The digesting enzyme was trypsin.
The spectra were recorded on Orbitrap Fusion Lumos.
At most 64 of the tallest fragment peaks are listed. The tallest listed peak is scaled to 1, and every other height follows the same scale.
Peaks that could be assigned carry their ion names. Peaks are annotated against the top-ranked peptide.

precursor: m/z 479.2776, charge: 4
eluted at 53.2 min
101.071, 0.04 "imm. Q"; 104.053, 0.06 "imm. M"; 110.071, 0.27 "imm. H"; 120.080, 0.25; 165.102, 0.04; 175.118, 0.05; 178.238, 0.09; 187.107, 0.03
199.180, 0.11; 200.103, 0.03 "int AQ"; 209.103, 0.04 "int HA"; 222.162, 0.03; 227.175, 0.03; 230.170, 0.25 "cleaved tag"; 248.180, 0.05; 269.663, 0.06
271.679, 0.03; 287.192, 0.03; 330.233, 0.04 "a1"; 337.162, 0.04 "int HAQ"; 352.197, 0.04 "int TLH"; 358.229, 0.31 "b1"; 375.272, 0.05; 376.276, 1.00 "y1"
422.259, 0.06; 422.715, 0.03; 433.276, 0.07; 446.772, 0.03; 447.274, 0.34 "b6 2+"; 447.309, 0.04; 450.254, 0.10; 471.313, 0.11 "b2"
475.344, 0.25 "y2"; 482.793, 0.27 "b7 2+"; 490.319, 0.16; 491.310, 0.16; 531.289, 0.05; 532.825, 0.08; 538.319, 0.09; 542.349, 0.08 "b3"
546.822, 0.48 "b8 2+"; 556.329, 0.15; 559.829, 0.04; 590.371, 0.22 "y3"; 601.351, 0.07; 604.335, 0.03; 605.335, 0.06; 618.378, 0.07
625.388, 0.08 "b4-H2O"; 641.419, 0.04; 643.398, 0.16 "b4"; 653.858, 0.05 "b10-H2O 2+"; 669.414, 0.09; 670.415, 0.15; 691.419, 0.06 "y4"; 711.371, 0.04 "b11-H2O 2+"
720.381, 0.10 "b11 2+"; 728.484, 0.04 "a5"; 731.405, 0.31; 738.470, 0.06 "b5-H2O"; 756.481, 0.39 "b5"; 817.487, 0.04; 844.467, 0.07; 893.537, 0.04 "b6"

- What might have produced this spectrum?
  1) [+229.1629]-QIATLHAQMTDVK[+229.1629] (prob. 99%)

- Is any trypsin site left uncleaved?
  There are none.